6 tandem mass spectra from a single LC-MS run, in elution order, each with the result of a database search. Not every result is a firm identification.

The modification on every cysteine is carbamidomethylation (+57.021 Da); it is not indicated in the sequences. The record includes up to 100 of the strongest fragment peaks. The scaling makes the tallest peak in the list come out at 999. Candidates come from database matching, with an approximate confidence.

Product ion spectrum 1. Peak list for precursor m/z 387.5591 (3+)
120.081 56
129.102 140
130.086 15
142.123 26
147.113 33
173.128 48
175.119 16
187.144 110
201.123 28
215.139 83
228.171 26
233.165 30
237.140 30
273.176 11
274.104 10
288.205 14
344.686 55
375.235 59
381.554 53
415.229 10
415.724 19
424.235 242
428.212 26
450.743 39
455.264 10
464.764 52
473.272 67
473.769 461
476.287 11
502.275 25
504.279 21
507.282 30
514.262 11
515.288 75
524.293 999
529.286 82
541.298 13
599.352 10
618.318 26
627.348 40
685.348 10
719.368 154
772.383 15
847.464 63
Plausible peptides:
- ITVKTNESIR (0.99)
PTMs: none
Elemental formula: C49H89N15O17
Theoretical neutral mass: 1159.6561 Da
Marked peaks:
m/z 173.128: internal TV-CO
m/z 175.119: y1
m/z 187.144: a2
m/z 201.123: internal TV
m/z 215.139: b2
m/z 228.171: internal VK
m/z 288.205: y2
m/z 375.235: y3
m/z 381.554: prec-H2O 3+
m/z 415.229: y7-H2O 2+
m/z 415.724: y7-NH3 2+
m/z 424.235: y7 2+
m/z 464.764: y8-H2O 2+
m/z 473.769: y8 2+
m/z 504.279: y4
m/z 515.288: y9-H2O 2+
m/z 524.293: y9 2+
m/z 618.318: y5
m/z 719.368: y6
m/z 847.464: y7

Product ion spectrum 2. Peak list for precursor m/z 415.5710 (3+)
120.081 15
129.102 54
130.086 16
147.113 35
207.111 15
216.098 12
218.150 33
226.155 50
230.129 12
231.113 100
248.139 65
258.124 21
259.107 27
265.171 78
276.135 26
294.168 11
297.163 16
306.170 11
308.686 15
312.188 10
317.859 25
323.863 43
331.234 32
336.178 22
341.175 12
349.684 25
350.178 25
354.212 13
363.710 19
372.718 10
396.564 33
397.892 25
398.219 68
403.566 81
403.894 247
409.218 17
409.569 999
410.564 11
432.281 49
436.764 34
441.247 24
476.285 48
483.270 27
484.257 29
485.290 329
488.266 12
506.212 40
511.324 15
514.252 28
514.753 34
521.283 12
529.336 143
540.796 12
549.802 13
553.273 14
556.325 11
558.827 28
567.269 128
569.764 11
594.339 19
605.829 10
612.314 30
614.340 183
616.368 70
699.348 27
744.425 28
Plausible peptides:
- QFPKQSPTIAK (0.99)
PTMs: none
Elemental formula: C57H93N15O16
Theoretical neutral mass: 1243.6925 Da
Marked peaks:
m/z 120.081: immonium F
m/z 129.102: y1-H2O
m/z 130.086: y1-NH3
m/z 147.113: y1
m/z 216.098: internal QS
m/z 218.150: y2
m/z 226.155: internal PK
m/z 248.139: a2
m/z 258.124: b2-H2O
m/z 259.107: b2-NH3
m/z 265.171: y5 2+
m/z 276.135: b2
m/z 306.170: b5-H2O 2+
m/z 308.686: y6 2+
m/z 323.863: y9 3+
m/z 331.234: y3
m/z 349.684: b6-H2O 2+
m/z 350.178: b6-NH3 2+
m/z 354.212: internal PKQ
m/z 363.710: y7-H2O 2+
m/z 372.718: y7 2+
m/z 409.569: prec-H2O 3+
m/z 432.281: y4
m/z 436.764: y8 2+
m/z 441.247: internal PKQS
m/z 476.285: y9-H2O 2+
m/z 483.270: b4-H2O
m/z 484.257: b4-NH3
m/z 485.290: y9 2+
m/z 511.324: y5-H2O
m/z 529.336: y5
m/z 540.796: b10-H2O 2+
m/z 549.802: b10 2+
m/z 558.827: y10 2+
m/z 612.314: b5-NH3
m/z 616.368: y6
m/z 699.348: b6-NH3
m/z 744.425: y7

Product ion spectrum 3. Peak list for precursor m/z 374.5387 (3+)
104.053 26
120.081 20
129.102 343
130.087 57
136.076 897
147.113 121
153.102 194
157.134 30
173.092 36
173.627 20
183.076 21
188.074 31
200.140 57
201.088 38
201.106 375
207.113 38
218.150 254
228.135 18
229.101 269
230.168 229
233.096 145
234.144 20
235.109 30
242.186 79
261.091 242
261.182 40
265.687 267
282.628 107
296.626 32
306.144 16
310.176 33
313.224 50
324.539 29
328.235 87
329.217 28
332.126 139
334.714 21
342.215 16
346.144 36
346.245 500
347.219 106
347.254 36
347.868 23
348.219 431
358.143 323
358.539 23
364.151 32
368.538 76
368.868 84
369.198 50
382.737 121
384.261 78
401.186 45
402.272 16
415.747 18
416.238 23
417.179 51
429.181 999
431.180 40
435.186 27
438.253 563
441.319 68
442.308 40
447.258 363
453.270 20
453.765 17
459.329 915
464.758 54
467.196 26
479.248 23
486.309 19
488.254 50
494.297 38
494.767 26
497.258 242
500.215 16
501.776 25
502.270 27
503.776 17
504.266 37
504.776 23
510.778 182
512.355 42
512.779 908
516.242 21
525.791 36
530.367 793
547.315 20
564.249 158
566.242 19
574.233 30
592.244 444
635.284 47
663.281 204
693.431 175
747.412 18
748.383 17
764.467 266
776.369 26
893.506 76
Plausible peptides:
- PMEAYALKAK (0.99)
PTMs: none
Elemental formula: C51H84N12O14S
Theoretical neutral mass: 1120.5951 Da
Marked peaks:
m/z 104.053: immonium M
m/z 129.102: y1-H2O
m/z 130.087: y1-NH3
m/z 136.076: immonium Y
m/z 147.113: y1
m/z 173.092: internal EA-CO
m/z 173.627: y3 2+
m/z 183.076: internal EA-H2O
m/z 200.140: y2-H2O
m/z 201.088: internal EA
m/z 201.106: a2
m/z 207.113: internal AY-CO
m/z 218.150: y2
m/z 229.101: b2
m/z 230.168: y4 2+
m/z 233.096: internal ME-CO
m/z 235.109: internal AY
m/z 242.186: internal LK
m/z 261.091: internal ME
m/z 265.687: y5 2+
m/z 306.144: internal AYA
m/z 313.224: internal ALK
m/z 328.235: y3-H2O
m/z 329.217: y3-NH3
m/z 332.126: internal MEA
m/z 346.245: y3
m/z 347.219: y6 2+
m/z 358.143: b3
m/z 364.151: internal EAY
m/z 368.538: prec-H2O 3+
m/z 368.868: prec-H2O 3+ iso1
m/z 382.737: y7 2+
m/z 384.261: internal ALKA
m/z 401.186: a4
m/z 429.181: b4
m/z 435.186: internal EAYA
m/z 438.253: y8-H2O 2+
m/z 441.319: y4-H2O
m/z 447.258: y8 2+
m/z 459.329: y4
m/z 479.248: b9-H2O 2+
m/z 488.254: b9 2+
m/z 503.776: y9-H2O 2+
m/z 504.266: y9-NH3 2+
m/z 512.779: y9 2+
m/z 530.367: y5
m/z 564.249: a5
m/z 574.233: b5-H2O
m/z 592.244: b5
m/z 635.284: a6
m/z 663.281: b6
m/z 693.431: y6
m/z 764.467: y7
m/z 776.369: b7
m/z 893.506: y8

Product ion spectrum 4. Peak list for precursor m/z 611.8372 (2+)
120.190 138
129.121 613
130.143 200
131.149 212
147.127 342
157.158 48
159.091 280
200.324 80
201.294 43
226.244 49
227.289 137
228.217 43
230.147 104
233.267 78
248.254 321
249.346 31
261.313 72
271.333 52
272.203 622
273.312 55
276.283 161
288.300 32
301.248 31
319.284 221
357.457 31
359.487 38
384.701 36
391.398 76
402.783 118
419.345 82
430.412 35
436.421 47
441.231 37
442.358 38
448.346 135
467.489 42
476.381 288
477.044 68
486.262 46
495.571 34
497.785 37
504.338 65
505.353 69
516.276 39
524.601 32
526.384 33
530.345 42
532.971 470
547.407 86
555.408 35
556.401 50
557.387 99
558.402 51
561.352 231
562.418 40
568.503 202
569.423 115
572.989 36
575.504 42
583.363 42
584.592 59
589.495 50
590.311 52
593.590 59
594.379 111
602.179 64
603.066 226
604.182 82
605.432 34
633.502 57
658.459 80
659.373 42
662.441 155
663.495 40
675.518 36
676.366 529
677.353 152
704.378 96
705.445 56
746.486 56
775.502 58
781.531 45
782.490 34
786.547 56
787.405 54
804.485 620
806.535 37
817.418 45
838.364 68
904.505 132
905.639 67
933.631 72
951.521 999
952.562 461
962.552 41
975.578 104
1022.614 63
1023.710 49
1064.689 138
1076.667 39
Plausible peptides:
- SAIFKDLEATK (0.60)
Marked peaks:
m/z 230.147: y2-H2O
m/z 787.405: y7-NH3
m/z 951.521: y8

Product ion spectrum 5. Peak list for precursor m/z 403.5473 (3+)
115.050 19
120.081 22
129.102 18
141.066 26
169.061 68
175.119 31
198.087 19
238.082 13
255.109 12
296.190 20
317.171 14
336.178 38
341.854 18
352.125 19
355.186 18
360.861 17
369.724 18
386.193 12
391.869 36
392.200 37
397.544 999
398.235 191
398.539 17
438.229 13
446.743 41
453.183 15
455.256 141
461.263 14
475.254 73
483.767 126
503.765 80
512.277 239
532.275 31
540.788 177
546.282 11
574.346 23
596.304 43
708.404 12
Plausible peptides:
- QGGGNGFLRFR (0.99)
PTMs: none
Elemental formula: C53H81N19O14
Theoretical neutral mass: 1207.6210 Da
Marked peaks:
m/z 115.050: internal GG
m/z 120.081: immonium F
m/z 169.061: b2-NH3
m/z 175.119: y1
m/z 296.190: y4 2+
m/z 341.854: y9 3+
m/z 360.861: y10 3+
m/z 369.724: y5 2+
m/z 397.544: prec-H2O 3+
m/z 398.235: y6 2+
m/z 446.743: y7-NH3 2+
m/z 453.183: b6-H2O
m/z 455.256: y7 2+
m/z 461.263: y3-NH3
m/z 475.254: y8-NH3 2+
m/z 483.767: y8 2+
m/z 503.765: y9-NH3 2+
m/z 512.277: y9 2+
m/z 532.275: y10-NH3 2+
m/z 540.788: y10 2+
m/z 574.346: y4-NH3

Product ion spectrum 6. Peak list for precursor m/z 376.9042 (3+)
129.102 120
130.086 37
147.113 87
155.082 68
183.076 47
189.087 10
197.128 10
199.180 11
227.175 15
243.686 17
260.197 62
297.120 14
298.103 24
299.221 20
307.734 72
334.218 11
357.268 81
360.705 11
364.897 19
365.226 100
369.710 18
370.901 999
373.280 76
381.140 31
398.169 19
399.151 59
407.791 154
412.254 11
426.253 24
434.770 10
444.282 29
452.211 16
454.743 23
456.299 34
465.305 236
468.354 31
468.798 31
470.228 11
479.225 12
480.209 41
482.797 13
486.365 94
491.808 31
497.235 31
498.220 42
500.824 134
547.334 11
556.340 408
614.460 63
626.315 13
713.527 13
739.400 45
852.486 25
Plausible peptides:
- QADTVKLLLK (0.99)
PTMs: none
Elemental formula: C51H93N13O15
Theoretical neutral mass: 1127.6914 Da
Marked peaks:
m/z 129.102: y1-H2O
m/z 130.086: y1-NH3
m/z 147.113: y1
m/z 183.076: b2-NH3
m/z 199.180: internal LL-CO
m/z 227.175: internal LL
m/z 243.686: y4 2+
m/z 260.197: y2
m/z 297.120: b3-H2O
m/z 298.103: b3-NH3
m/z 299.221: y5-NH3 2+
m/z 307.734: y5 2+
m/z 334.218: y9 3+
m/z 357.268: y6 2+
m/z 369.710: b7-H2O 2+
m/z 370.901: prec-H2O 3+
m/z 373.280: y3
m/z 398.169: b4-H2O
m/z 399.151: b4-NH3
m/z 407.791: y7 2+
m/z 426.253: b8-H2O 2+
m/z 456.299: y8-H2O 2+
m/z 465.305: y8 2+
m/z 468.354: y4-H2O
m/z 482.797: b9-H2O 2+
m/z 486.365: y4
m/z 497.235: b5-H2O
m/z 498.220: b5-NH3
m/z 500.824: y9 2+
m/z 614.460: y5
m/z 626.315: b6-NH3
m/z 713.527: y6
m/z 739.400: b7-NH3
m/z 852.486: b8-NH3

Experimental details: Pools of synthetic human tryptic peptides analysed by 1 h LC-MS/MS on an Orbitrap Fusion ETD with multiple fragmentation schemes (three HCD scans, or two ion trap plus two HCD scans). MS/MS fragmentation: HCD. The peptides are synthetic standards.